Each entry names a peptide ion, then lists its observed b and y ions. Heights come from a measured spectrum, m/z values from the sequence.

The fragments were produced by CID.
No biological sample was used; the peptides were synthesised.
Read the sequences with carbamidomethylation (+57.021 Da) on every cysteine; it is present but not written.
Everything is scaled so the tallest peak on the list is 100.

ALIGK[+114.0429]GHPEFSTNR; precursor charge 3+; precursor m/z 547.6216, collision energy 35
> 185.128=10 "b2"
> 298.213=5 "b3"
> 355.234=1 "b4"
> 425.706=15 "y7++"
> 477.242=3 "y4"
> 494.236=2 "y8++"
> 509.277=9 "b9++"
> 522.747=14 "y9++"
> 597.372=5 "b5"
> 624.310=2 "y5"
> 643.815=12 "y10++"
> 654.393=2 "b6"
> 672.326=100 "y11++"
> 728.868=88 "y12++"
> 785.410=1 "y13++"
> 791.452=5 "b7"
> 850.405=3 "y7"

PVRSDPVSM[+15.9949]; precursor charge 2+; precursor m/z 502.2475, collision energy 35
> 166.053=14 "y1"
> 197.128=1 "b2"
> 253.085=56 "y2"
> 353.230=5 "b3"
> 376.208=3 "b7++"
> 419.725=6 "b8++"
> 440.262=1 "b4"
> 449.206=26 "y4"
> 555.289=36 "b5"
> 651.265=2 "y6"
> 652.341=3 "b6"
> 751.410=100 "b7"
> 807.367=4 "y7"
> 838.442=23 "b8"

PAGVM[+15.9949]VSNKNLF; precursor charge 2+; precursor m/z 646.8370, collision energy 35
> 226.119=4 "b3"
> 279.170=7 "y2"
> 325.187=9 "b4"
> 393.213=2 "y3"
> 450.734=14 "b9++"
> 472.222=19 "b5"
> 484.747=2 "y8++"
> 507.755=100 "b10++"
> 521.308=5 "y4"
> 534.281=5 "y9++"
> 564.298=87 "b11++"
> 571.291=58 "b6"
> 598.311=5 "y11++"
> 635.351=7 "y5"
> 658.323=9 "b7"
> 722.383=16 "y6"
> 772.366=15 "b8"
> 821.452=11 "y7"
> 900.461=27 "b9"
> 968.487=15 "y8"
> 1014.504=12 "b10"
> 1067.555=2 "y9"
> 1124.577=7 "y10"
> 1127.588=4 "b11"